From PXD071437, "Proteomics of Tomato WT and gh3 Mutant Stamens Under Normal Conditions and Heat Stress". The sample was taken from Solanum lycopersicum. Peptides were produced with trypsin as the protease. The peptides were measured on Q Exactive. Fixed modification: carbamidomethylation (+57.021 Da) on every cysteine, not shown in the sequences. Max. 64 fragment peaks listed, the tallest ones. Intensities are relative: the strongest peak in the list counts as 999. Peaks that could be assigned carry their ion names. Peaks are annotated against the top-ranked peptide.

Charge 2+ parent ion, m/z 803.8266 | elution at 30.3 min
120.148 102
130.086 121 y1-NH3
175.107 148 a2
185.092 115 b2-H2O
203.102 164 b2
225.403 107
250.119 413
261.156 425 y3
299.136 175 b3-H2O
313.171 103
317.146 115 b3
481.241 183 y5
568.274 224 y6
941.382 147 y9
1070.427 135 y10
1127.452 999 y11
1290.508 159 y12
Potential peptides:
1. TTNYGEEEDSGYGGK (prob. 99%)
Modifications: none; Monoisotopic mass: 1605.6431 Da; Precursor error: -2.8 ppm; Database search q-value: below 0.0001; Species: Solanum lycopersicum